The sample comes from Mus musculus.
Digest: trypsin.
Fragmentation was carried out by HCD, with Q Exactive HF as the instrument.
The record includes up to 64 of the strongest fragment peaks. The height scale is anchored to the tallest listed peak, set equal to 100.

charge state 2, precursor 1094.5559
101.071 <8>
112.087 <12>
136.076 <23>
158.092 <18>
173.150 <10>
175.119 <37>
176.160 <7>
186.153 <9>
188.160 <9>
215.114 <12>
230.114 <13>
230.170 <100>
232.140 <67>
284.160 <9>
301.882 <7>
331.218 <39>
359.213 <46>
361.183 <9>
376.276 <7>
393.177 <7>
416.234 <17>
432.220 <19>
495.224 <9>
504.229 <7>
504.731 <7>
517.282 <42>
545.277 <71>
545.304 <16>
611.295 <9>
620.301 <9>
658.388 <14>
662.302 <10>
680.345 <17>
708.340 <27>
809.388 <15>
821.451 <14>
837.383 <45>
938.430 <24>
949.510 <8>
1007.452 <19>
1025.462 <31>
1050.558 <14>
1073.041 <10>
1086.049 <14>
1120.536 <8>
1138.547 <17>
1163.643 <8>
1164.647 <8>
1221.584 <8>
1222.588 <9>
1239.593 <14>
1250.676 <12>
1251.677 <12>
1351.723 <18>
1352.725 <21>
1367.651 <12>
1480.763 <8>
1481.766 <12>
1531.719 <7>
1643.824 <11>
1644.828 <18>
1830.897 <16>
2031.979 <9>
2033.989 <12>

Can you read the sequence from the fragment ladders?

With a charge of 2+, the precursor at m/z 1094.5559 amounts to 2187.097 Da as a neutral molecule.

The y-ion series, read from the C-terminus, with a start of 19.018 (water plus a proton):
y1 175.119: +156.101 = R
y2 232.140: +57.021 = G
y3 361.183: +129.043 = E
y4 432.220: +71.037 = A
y5 545.304: +113.084 = L/I
y6 658.388: +113.084 = L/I
y7 821.451: +163.063 = Y
y8 949.510: +128.059 = Q
y9 1050.558: +101.048 = T
y10 1163.643: +113.085 = L/I
y11 1250.676: +87.033 = S
y12 1351.723: +101.047 = T
y13 1480.763: +129.040 = E
From the end of the y ladder to the whole peptide (MH+): 707.34 = an unresolved gap

b ions read from the N-terminal end; the starting point is a proton (1.007):
b1 359.213: +358.206 = E with the terminal +229.16
b2 416.234: +57.021 = G
b3 545.277: +129.043 = E
b4 708.340: +163.063 = Y
b5 837.383: +129.043 = E
b6 938.430: +101.047 = T
b7 1025.462: +87.032 = S
b8 1138.547: +113.085 = L/I
b9 1239.593: +101.046 = T
b10 1367.651: +128.058 = Q

Answer: the peptide is [TMT6plex]-EGEYETSLTQYLLAEGR, with calculated mass 2187.090 Da. These steps cannot tell L from I.

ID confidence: 99%
Peak identities: imm Q (101.071); imm R-NH3 (112.087); imm Y (136.076); y(1)-NH3 (158.092); y(1) (175.119); y(2)-NH3 (215.114); TQ internal (230.114); intact tag (230.170); y(2) (232.140); a(1) (331.218); b(1) (359.213); y(3) (361.183); TQY internal (393.177); b(2) (416.234); y(4) (432.220); a(3) (517.282); b(3) (545.277); y(5) (545.304); y(6) (658.388); a(4) (680.345); b(4) (708.340); a(5) (809.388); y(7) (821.451); b(5) (837.383); b(6) (938.430); y(8) (949.510); b(7)-H2O (1007.452); b(7) (1025.462); y(9) (1050.558); b(8)-H2O (1120.536); b(8) (1138.547); y(10) (1163.643); y(10) iso1 (1164.647); b(9)-H2O (1221.584); b(9)-H2O iso1 (1222.588); b(9) (1239.593); y(11) (1250.676); y(11) iso1 (1251.677); y(12) (1351.723); y(12) iso1 (1352.725); b(10) (1367.651); y(13) (1480.763); y(13) iso1 (1481.766)